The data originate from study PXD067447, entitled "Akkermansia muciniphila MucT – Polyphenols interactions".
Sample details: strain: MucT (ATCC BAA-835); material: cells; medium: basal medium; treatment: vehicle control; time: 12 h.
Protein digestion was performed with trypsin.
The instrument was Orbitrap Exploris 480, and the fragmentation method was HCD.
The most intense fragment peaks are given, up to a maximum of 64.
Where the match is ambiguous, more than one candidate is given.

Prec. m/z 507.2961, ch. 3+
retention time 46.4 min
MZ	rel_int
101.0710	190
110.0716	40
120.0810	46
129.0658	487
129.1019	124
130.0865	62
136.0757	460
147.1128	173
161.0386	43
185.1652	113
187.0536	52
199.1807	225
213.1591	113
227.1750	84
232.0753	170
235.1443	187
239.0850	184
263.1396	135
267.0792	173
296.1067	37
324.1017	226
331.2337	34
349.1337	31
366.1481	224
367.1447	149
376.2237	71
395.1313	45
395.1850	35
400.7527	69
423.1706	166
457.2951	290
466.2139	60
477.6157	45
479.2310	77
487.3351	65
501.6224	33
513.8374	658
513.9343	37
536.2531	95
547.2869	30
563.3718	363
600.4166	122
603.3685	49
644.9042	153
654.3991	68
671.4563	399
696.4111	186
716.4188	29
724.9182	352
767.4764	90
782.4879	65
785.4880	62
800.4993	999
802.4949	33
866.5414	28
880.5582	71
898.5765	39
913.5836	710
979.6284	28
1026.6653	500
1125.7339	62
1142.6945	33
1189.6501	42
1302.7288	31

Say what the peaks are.
y1: 147.1128
y3: 331.2337
y4: 487.3351
y5: 600.4166
y6: 671.4563
y7: 800.4993
y7^2+: 400.7527
y8: 913.5836
y8^2+: 457.2951
y9: 1026.6653
y9^2+: 513.8374
y10: 1125.7339
y10^2+: 563.3718
y11^2+: 644.9042
y12^2+: 696.4111
y13^2+: 724.9182
b2: 129.0658
b3: 232.0753
b11: 1189.6501
y1-H2O: 129.1019
y1-NH3: 130.0865
y7-H2O: 782.4879
a2: 101.0710
parent-NH3^3+: 501.6224
int. GC: 161.0386
int. VL-CO: 185.1652
int. LI-CO: 199.1807
int. VL: 213.1591
int. LI: 227.1750
int. YV-CO: 235.1443
int. CY-CO: 239.0850
int. YV: 263.1396
int. CY: 267.0792
int. GCY: 324.1017
int. CYV: 366.1481
int. YVL: 376.2237
int. GCYV: 423.1706
int. CYVL: 479.2310
Y immonium: 136.0757

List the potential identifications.
#1 AGCYVLIEALRAIK 99%

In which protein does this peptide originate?
Peptidase M42 family protein (Amuc_0867, B2UQG5), residues 175 to 188.

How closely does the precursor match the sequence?
That is an error of +4.8 ppm, since the calculated m/z is 507.2937.

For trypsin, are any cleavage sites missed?
Missed cleavages: 1; C-terminal to R11.